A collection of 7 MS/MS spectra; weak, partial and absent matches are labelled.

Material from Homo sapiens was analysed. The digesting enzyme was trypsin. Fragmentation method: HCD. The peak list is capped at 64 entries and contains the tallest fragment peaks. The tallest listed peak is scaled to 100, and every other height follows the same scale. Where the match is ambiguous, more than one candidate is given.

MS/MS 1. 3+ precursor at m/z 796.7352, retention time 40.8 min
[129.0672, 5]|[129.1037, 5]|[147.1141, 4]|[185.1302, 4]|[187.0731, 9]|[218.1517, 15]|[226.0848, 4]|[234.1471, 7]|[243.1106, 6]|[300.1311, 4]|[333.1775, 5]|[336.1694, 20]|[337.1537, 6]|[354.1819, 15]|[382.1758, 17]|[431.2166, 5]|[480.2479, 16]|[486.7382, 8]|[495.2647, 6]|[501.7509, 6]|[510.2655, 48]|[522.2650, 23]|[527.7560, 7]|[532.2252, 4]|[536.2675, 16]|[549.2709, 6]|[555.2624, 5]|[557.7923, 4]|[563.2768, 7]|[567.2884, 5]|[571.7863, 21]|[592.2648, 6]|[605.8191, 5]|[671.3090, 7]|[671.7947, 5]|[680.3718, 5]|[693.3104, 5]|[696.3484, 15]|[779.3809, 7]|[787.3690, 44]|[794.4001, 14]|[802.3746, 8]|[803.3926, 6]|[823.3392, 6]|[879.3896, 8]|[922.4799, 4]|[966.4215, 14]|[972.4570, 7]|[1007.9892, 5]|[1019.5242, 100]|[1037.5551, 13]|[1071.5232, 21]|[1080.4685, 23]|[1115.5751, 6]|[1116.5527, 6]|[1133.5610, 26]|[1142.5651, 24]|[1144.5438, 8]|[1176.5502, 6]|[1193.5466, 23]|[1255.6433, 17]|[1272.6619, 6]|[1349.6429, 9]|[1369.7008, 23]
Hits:
- (carb)-LIGDAAKNQVAMNPQNTVFDAK 90%
Elemental formula: C102H166N30O34S
Calculated mass: 2387.1903 Da
Organism: Homo sapiens
What each peak is: 1019.52 is y9, 510.27 is y9^2, 1133.56 is y10, 1369.70 is b13, 1255.64 is b12, 480.25 is y4, 218.15 is y2, 794.40 is y7, 495.26 is b5-H2O, 1116.55 is y21^2, 501.75 is y9-NH3^2, 1115.58 is y10-H2O, 680.37 is y6, 567.29 is y10^2, 333.18 is y3, 129.10 is a1, 922.48 is y8, 147.11 is y1

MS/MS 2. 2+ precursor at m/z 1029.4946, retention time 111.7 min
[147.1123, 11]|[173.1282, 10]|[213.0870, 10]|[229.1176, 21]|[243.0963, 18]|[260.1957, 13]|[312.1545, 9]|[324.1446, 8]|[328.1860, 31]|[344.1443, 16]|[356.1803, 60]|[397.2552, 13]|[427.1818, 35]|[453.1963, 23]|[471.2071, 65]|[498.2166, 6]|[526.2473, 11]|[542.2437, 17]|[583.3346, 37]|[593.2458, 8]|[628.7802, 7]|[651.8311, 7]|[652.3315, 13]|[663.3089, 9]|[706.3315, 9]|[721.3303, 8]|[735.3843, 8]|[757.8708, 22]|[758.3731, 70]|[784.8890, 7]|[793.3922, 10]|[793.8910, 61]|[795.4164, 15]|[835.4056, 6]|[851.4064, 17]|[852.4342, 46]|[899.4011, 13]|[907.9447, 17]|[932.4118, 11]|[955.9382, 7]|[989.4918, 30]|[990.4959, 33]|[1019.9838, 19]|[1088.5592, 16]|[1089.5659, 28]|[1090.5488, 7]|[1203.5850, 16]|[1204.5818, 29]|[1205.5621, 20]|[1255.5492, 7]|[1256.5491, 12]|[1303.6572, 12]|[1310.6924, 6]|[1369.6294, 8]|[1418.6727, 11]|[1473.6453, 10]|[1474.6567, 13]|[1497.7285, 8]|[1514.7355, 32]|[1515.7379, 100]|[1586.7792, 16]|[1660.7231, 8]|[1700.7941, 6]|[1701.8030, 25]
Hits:
- VDINTPDVDVHGPDWHLK as its M+1 isotope 45%
- VDIN(deam)TPDVDVHGPDWHLK 45%
Deamidation and a 13C precursor both add about 1 Da.
Organism: Homo sapiens
What each peak is for the first candidate: 1515.74 is y13 iso1, 758.37 is y13^2 iso1, 852.43 is y7, 583.33 is y4, 427.18 is internal PDVD, 990.50 is y8 iso1, 1514.74 is y13, 328.19 is b3, 989.49 is y8, 1204.58 is y10 iso1, 1089.57 is y9 iso1, 757.87 is y13^2, 1203.59 is y10, 1088.56 is y9, 795.42 is y6, 652.33 is y11^2 iso1, 260.20 is y2, 397.26 is y3, 526.25 is b5-NH3, 147.11 is y1, 312.15 is internal PDV, 663.31 is internal PDVDVH, 651.83 is y11^2, 835.41 is y7-NH3

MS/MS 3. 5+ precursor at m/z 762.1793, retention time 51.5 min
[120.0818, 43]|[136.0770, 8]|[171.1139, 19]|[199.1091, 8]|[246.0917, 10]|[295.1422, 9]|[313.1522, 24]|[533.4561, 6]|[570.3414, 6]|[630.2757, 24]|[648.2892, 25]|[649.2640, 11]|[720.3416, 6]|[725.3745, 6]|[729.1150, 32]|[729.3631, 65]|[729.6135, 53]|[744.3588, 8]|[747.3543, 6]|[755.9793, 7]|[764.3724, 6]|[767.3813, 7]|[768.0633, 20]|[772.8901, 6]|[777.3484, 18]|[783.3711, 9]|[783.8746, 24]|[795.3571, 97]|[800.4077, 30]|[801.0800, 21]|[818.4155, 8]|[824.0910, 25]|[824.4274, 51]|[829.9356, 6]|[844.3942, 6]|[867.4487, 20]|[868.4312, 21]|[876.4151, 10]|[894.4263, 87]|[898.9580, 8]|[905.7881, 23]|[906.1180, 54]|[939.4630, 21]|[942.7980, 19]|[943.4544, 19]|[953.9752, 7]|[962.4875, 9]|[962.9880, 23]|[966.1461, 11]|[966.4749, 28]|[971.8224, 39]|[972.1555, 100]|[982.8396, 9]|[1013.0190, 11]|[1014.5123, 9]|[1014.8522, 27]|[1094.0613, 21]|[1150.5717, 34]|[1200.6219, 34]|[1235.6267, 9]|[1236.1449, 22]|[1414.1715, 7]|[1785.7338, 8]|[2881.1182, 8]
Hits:
- KDSETSFVPTNMAVNYVQHNRFYHEELNAPIR 90%
Elemental formula: C168H252N48O52S
Calculated mass: 3805.8271 Da
Organism: Homo sapiens
What each peak is: 972.16 is y24^3 iso1, 795.36 is b7, 894.43 is b8, 729.36 is y17^3, 906.12 is y22^3 iso1, 824.43 is y20^3 iso1, 120.08 is immonium F, 971.82 is y24^3, 1150.57 is y18^2, 800.41 is y19^3, 648.29 is b6, 824.09 is y20^3, 313.15 is b3-H2O, 630.28 is b6-H2O, 905.79 is y22^3, 939.46 is y23^3, 171.11 is internal AV, 777.35 is b7-H2O, 876.42 is b8-H2O, 246.09 is internal NM, 1235.63 is y20^2, 962.49 is y15^2, 199.11 is internal PT, 136.08 is immonium Y, 953.98 is y15-NH3^2, 767.38 is y18^3, 772.89 is y12^2, 829.94 is y13^2, 570.34 is y5

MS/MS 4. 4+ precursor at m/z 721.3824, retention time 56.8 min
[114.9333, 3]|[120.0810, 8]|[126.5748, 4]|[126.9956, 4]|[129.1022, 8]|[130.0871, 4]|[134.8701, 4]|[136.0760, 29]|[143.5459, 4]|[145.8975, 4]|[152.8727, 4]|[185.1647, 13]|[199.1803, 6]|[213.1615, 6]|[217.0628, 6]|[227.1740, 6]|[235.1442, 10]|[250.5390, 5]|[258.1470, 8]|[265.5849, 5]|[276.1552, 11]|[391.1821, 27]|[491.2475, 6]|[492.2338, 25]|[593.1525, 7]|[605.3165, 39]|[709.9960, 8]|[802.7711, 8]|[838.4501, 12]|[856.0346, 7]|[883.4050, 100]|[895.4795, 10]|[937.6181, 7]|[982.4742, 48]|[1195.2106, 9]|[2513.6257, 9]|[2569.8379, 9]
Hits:
- FKTITTAYYRGAMGIILVYDITDEK 90%
Elemental formula: C133H208N30O39S
Calculated mass: 2881.4936 Da
Organism: Homo sapiens
What each peak is: 883.41 is y7, 982.47 is y8, 605.32 is y5, 136.08 is immonium Y, 391.18 is y3, 492.23 is y4, 185.16 is internal LV-CO, 276.16 is y2, 129.10 is y1-H2O, 120.08 is immonium F, 258.15 is y2-H2O, 213.16 is internal LV, 491.25 is internal LVYD, 199.18 is internal II-CO, 227.17 is internal II, 130.09 is y1-NH3

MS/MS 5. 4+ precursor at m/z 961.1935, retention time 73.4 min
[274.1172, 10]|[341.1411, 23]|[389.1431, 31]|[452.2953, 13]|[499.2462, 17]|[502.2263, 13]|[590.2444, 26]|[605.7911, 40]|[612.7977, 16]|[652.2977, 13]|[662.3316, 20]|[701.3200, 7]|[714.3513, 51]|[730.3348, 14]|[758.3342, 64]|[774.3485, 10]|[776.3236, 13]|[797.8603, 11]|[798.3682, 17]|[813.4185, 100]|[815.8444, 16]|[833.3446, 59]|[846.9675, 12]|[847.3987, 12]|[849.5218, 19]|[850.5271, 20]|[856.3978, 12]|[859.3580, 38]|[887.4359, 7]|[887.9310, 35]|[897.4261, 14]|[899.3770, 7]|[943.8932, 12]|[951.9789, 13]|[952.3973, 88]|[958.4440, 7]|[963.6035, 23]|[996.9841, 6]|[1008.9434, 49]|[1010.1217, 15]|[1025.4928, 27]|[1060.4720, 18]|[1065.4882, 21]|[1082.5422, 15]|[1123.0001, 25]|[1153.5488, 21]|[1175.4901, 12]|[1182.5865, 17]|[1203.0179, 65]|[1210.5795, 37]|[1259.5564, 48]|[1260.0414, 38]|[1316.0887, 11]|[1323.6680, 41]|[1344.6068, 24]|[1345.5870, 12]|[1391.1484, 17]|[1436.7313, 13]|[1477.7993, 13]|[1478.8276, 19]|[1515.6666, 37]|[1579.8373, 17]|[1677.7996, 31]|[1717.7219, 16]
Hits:
- IMRPTDVPDQGLLC(cam)DLLWSDPDKDVQGWGENDR as its M+1 isotope 90%
Elemental formula: C165H254N46O56S2
Calculated mass: 3839.7883 Da
Organism: Homo sapiens
What each peak is: 813.42 is b7, 952.40 is y16^2, 1203.02 is y20^2, 758.33 is y13^2, 833.34 is y7, 714.35 is b6, 1008.94 is y17^2, 1259.56 is y21^2, 1323.67 is b12, 605.79 is b11^2, 859.36 is y15^2, 1210.58 is b11, 1515.67 is y13, 389.14 is internal LC(cam)D, 1025.49 is b9, 590.24 is y5, 1123.00 is y19^2, 1344.61 is y23^2, 341.14 is internal PDQ, 1065.49 is y18^2, 1153.55 is b10, 662.33 is b12^2, 1060.47 is y9, 1391.15 is b24^2, 1182.59 is a11, 1717.72 is y15, 815.84 is y14^2, 1010.12 is y26^3, 502.23 is internal LLC(cam)D, 776.32 is y6, 1436.73 is b13, 652.30 is y11^2, 856.40 is b15^2, 943.89 is y16-NH3^2, 1175.49 is y10, 847.40 is b15-H2O^2, 1316.09 is y22^2, 274.12 is internal LC(cam)

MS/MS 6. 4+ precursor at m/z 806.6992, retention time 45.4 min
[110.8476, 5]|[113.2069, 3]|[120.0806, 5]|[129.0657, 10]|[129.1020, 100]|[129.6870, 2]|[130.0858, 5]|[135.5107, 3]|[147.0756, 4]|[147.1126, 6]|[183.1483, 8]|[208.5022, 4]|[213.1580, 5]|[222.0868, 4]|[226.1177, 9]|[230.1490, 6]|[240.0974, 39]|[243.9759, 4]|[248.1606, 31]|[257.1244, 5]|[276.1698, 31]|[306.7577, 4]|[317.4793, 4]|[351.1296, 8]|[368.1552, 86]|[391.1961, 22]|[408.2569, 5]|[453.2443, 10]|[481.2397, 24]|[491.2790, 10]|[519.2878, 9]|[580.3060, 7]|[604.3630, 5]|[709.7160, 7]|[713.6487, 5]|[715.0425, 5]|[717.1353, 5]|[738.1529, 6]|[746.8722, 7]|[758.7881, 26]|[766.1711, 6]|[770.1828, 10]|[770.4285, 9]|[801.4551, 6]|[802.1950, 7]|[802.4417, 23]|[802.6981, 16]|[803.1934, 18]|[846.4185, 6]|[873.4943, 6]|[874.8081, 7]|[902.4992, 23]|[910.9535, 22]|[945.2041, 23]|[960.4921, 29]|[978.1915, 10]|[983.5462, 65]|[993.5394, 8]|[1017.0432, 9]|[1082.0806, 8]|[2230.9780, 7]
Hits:
- FKDKSSEEAVREVHRLIEGKAPIISGVTK 90%
Elemental formula: C142H239N41O44
Calculated mass: 3222.7725 Da
Organism: Homo sapiens
What each peak is: 129.10 is y1-H2O, 983.55 is y27^3, 276.17 is b2, 248.16 is y2, 802.44 is precursor-NH3^4, 945.20 is y26^3, 902.50 is y25^3, 391.20 is b3, 802.70 is precursor-NH3^4 iso1, 491.28 is y5, 519.29 is b4, 802.20 is precursor-H2O^4, 801.46 is y22^3, 147.11 is y1, 230.15 is y2-H2O, 873.49 is y24^3, 130.09 is y1-NH3, 604.36 is y6, 120.08 is immonium F

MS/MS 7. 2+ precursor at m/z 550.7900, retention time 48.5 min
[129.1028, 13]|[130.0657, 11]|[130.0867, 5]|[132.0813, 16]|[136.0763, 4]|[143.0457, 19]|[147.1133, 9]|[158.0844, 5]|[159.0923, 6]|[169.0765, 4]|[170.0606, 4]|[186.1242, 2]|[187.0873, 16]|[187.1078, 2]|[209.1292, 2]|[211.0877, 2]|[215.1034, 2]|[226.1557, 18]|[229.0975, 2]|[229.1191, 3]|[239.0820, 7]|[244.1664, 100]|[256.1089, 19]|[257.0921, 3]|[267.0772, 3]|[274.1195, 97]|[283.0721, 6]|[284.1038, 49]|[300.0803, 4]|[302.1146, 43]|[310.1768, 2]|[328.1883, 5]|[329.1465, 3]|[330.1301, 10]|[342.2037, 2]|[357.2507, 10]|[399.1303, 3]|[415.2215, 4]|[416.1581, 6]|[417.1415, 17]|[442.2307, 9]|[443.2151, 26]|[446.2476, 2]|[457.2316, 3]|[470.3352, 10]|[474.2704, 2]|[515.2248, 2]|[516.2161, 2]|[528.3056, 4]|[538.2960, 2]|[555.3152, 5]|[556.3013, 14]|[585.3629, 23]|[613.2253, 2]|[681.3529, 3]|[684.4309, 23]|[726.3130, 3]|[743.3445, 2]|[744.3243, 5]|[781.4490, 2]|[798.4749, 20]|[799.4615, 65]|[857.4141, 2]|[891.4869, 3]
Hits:
- DWN(deam)VDLIPK 80%
- DWNVDLIPK as its M+1 isotope 10%
Deamidation and a 13C precursor both add about 1 Da.
What each peak is for the first candidate: 244.17 is y2, 274.12 is a2, 799.46 is y7, 284.10 is b2-H2O, 302.11 is b2, 443.22 is internal N(deam)VDL, 585.36 is y5, 684.43 is y6, 226.16 is y2-H2O, 417.14 is b3, 129.10 is y1-H2O, 330.13 is internal N(deam)VD, 357.25 is y3, 470.34 is y4, 147.11 is y1, 159.09 is immonium W, 744.32 is b6, 328.19 is internal VDL, 130.09 is y1-NH3, 399.13 is b3-H2O, 726.31 is b6-H2O, 229.12 is internal DL, 342.20 is internal DLI, 215.10 is internal N(deam)V, 781.45 is y7-H2O, 613.23 is b5-H2O, 187.11 is internal N(deam)V-CO, 516.22 is b4, 857.41 is b7